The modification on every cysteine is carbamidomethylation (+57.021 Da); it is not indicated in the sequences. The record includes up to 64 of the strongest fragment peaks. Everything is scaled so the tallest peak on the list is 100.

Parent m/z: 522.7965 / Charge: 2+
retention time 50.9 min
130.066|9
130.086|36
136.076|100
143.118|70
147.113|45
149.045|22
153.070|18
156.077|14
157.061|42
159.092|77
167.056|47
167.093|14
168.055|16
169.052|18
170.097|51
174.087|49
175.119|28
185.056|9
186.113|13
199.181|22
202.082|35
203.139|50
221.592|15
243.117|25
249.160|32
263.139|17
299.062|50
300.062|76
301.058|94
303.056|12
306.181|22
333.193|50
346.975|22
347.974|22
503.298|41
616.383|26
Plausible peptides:
1. NSGGLLGLWK | 99%
Modifications: none; Elemental formula: C48H77N13O13; Theoretical neutral mass: 1043.5764 Da; Precursor mass error: +2.0 ppm; Matched intensity: 29%; Cleavages seen: 5 of 9
What each peak is: 147.113 y1; 333.193 y2; 503.298 y4; 616.383 y5; 202.082 b2; 130.086 y1-NH3; 185.056 b2-NH3; 174.087 a2; 159.092 imm W

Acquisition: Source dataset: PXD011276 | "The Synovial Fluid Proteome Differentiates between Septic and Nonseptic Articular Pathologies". The sample comes from Equus caballus. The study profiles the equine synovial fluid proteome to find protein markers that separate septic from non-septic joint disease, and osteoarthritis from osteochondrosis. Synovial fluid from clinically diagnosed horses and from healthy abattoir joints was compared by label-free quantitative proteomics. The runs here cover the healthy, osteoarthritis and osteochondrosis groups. Synovial fluid treated with hyaluronidase, low-abundance proteins enriched with ProteoMiner beads, on-bead trypsin digestion with RapiGest; nano-LC C18 2 h gradient, Q Exactive HF positive DDA top12 HCD; Progenesis QI label-free quantification. Recorded for this sample: material: synovial fluid; health: healthy; collection: post mortem, abattoir; extract: ProteoMiner low-abundance protein enrichment, on-bead tryptic digest. Proteins were cut into peptides with trypsin.